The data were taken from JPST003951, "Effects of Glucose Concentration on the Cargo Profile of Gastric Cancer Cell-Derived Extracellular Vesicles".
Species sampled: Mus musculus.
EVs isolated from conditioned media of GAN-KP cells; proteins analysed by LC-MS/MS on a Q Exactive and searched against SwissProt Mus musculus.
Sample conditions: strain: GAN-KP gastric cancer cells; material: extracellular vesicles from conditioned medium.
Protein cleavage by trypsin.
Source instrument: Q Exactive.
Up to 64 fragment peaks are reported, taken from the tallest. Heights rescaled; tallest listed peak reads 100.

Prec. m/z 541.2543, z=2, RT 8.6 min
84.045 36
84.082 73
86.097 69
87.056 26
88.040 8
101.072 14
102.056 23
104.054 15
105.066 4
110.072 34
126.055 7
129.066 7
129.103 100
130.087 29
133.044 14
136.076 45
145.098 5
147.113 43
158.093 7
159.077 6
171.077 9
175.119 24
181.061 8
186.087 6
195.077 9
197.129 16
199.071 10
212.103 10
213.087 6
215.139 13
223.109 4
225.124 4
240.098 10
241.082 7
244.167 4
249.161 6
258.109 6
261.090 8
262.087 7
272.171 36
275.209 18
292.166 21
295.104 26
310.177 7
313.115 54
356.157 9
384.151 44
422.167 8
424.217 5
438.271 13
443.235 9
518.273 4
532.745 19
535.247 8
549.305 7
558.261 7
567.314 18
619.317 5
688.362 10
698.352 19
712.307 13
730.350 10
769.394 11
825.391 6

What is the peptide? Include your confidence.
[-17.0265]-QSNAMEYKK
Estimated probability: 99%

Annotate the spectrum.
y1: 147.11
y2: 275.21
y3: 438.27
y4: 567.31
y5: 698.35
y6: 769.39
b2: 199.07
b3: 313.12
b4: 384.15
y1-H2O: 129.10
y1-NH3: 130.09
y4-H2O: 549.31
b2-H2O: 181.06
b3-H2O: 295.10
a1: 84.05
a2: 171.08
a4: 356.16
precursor-NH3^2+: 532.75
imm K-NH3: 84.08
imm N: 87.06
imm Q: 101.07
imm E: 102.06
imm M: 104.05
imm Y: 136.08

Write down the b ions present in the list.
b2, b3 and b4.

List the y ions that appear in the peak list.
y1, y2, y3, y4, y5 and y6.

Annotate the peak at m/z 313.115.
The peak at m/z 313.115 is assigned to b3, which represents the first 3 residues (QSN), charge 1+.